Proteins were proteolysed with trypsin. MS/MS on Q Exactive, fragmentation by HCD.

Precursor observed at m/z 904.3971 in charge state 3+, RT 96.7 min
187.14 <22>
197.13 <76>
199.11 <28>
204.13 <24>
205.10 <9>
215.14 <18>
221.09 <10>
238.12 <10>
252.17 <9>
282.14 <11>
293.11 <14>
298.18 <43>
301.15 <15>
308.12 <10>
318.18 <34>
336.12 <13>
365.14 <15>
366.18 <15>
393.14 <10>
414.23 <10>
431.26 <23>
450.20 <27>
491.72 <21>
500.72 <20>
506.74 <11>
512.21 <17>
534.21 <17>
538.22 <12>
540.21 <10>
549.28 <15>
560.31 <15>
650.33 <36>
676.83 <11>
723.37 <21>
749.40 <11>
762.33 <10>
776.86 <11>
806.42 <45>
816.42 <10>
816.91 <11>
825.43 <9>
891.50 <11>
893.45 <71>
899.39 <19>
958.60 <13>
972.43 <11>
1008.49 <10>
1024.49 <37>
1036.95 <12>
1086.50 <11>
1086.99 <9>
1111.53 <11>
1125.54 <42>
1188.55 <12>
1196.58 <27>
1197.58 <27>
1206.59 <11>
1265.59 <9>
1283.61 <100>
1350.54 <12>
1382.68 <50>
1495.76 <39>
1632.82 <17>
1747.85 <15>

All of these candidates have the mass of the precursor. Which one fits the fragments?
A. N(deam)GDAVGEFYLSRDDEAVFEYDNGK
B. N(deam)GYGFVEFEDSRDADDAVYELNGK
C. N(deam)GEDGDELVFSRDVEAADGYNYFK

B

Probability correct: 0.95
Peak assignments: {"204.13": "y2+", "301.15": "y3-NH3+", "308.12": "a3+", "318.18": "y3+", "336.12": "b3+", "365.14": "a4+", "393.14": "b4+", "414.23": "y4-NH3+", "431.26": "y4+", "512.21": "a5+", "540.21": "b5+", "560.31": "y5+", "723.37": "y6+", "776.86": "y14++", "972.43": "y17++", "1008.49": "y9+", "1036.95": "y18++", "1086.50": "y19++", "1188.55": "y21++"}